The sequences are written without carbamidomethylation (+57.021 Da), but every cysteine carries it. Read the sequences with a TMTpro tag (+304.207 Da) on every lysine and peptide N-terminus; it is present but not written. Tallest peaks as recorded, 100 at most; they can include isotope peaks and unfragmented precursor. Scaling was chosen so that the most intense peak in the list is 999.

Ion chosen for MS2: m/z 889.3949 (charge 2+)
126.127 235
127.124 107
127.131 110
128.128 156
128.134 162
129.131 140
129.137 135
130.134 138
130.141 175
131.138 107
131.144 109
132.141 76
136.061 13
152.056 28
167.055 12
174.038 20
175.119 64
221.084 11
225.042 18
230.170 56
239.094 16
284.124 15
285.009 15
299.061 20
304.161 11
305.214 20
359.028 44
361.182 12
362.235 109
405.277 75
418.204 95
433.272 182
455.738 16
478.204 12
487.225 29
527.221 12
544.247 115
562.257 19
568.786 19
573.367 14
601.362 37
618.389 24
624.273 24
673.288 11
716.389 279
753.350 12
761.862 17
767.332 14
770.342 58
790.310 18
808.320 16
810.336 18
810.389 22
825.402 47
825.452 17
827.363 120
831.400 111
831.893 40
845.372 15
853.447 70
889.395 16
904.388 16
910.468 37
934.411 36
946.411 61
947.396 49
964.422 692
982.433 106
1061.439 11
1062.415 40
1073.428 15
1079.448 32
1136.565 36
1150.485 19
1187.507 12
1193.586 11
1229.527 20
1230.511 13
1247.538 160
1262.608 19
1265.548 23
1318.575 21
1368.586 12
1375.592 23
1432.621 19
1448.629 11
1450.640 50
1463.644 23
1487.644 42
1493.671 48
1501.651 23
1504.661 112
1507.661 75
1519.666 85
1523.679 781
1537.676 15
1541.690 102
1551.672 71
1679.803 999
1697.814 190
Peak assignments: 175.119: y1 | 304.161: y2 | 361.182: y3 | 418.204: y4 | 362.235: b1 | 433.272: b2 | 601.362: b4 | 716.389: b5 | 853.447: b6 | 910.468: b7 | 455.738: b7 2+ | 1136.565: b9 | 568.786: b9 2+ | 1193.586: b10 | 487.225: y5-H3PO4 | 544.247: y6-H3PO4 | 673.288: y7-H3PO4 | 770.342: y8-H3PO4 | 827.363: y9-H3PO4 | 964.422: y10-H3PO4 | 1079.448: y11-H3PO4 | 1150.485: y12-H3PO4 | 1247.538: y13-H3PO4 | 624.273: y13-H3PO4 2+ | 1318.575: y14-H3PO4 | 1262.608: b11-H3PO4 | 753.350: b14-H3PO4 2+ | 405.277: a2 | 573.367: a4 | 825.452: a6 | 889.395: precursor 2+ | 284.124: internal PAD | 478.204: internal PADHG | 305.214: tag ion | 126.127: reporter ion | 127.124: reporter ion | 127.131: reporter ion | 128.128: reporter ion | 128.134: reporter ion | 129.131: reporter ion | 129.137: reporter ion | 130.134: reporter ion | 130.141: reporter ion | 131.138: reporter ion | 131.144: reporter ion | 132.141: reporter ion
Top hit: GAPADHGPEGS[Phospho]GGER, near certain
Modified residues: phosphorylation on S11 | Calculated monoisotopic mass: 1776.7753 Da | Share of listed intensity explained: 53% | Backbone bonds with an ion: 12 of 14 | Taxon: Mus musculus | Precursor neutral mass: 1776.775 Da | Order not shown by the fragments: P3-A4, P8-E9

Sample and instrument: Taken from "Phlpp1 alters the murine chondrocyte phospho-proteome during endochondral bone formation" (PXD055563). The sample derives from Mus musculus. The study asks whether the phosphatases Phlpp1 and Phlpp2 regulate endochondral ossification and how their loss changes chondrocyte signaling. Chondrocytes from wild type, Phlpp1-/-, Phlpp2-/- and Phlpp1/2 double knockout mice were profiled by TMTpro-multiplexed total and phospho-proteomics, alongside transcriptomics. The sample: material: chondrocytes; extract: phosphopeptide enriched (Fe-NTA); fraction: 03. The enzyme used for digestion was trypsin. Instrument: Orbitrap Fusion Lumos.